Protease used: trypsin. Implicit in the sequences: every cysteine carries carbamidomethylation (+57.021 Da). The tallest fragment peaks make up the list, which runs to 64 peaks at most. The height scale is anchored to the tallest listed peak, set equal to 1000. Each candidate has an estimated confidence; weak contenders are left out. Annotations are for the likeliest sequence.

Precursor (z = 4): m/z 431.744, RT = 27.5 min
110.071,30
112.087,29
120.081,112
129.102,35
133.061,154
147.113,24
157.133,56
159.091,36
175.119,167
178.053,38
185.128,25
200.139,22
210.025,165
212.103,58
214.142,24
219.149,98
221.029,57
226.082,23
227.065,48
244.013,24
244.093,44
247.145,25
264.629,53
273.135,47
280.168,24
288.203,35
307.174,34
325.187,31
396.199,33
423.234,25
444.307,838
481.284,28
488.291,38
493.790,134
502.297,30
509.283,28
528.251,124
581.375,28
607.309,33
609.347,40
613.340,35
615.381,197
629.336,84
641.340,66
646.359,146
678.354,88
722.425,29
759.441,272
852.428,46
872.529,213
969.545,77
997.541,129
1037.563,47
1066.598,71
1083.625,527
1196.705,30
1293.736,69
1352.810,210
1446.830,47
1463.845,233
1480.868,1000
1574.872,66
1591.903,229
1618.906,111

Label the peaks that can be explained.
175.119: y1
444.307: y3
280.168: y4++
646.359: y5
759.441: y6
872.529: y7
493.790: y8++
1083.625: y9
1196.705: y10
1352.810: y11
1480.868: y12
244.093: b2
528.251: b4
264.629: b4++
641.340: b5
852.428: b7
214.142: y3-NH3++
629.336: y5-NH3
969.545: y8-NH3
1066.598: y9-NH3
1463.845: y12-NH3
1591.903: y13-NH3
226.082: b2-H2O
227.065: b2-NH3
613.340: a5
212.103: int PN
325.187: int LPN
481.284: int RLPN
112.087: immonium R-NH3

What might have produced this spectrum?
DQQRLPNLLSDIRR
Confidence in the match: 0.99

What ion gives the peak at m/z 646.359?
What appears at m/z 646.359 is y5, namely the last 5 residues (SDIRR), charge 1+.